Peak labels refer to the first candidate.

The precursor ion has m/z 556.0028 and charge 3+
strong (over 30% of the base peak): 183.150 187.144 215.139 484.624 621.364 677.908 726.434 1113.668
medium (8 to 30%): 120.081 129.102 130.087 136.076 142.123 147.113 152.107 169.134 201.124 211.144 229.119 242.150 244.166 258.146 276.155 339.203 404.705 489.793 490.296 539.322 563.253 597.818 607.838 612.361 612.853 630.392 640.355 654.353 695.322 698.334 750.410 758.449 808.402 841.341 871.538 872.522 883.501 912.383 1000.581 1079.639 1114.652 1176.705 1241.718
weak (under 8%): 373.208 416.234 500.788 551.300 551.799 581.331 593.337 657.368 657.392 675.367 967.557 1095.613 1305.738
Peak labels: 726.434 = y12++, 484.624 = y12+++, 621.364 = y10++, 187.144 = a2, 183.150 = internal-PL-CO, 215.139 = b2, 677.908 = y11++, 1113.668 = y9, 339.203 = internal-PLQ, 129.102 = y1-H2O, 147.113 = y1, 1000.581 = y8, 612.853 = y10-NH3++, 871.538 = y7, 211.144 = internal-PL, 612.361 = y10-H2O++, 130.087 = y1-NH3, 201.124 = internal-VE-CO, 1241.718 = y10, 276.155 = y2, 258.146 = y2-H2O, 758.449 = y6, 229.119 = internal-VE, 242.150 = internal-LQ, 630.392 = y5, 500.788 = y8++, 581.331 = internal-PLQLE
Candidates:
#1 LTPLQLEIQRVVEK | confident
Modified residues: none
Explained intensity: 62%
Backbone bonds with an ion: 10 of 13
From protein: Cell cycle and apoptosis regulator protein 2 (CCAR2, Q8N163)
Position in protein: 896-909
Taxon: Homo sapiens
Measured neutral mass: 1664.987 Da

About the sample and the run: Biological source: Homo sapiens. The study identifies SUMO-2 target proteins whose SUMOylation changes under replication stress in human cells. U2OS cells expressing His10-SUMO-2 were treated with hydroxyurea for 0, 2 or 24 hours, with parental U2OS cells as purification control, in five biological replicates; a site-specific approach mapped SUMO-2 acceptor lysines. Conditions of this sample: strain: U2OS; treatment: hydroxyurea; time: 24 h; extract: His10-SUMO-2 conjugate purification (denaturing). Enzyme: trypsin. Fragmentation: HCD.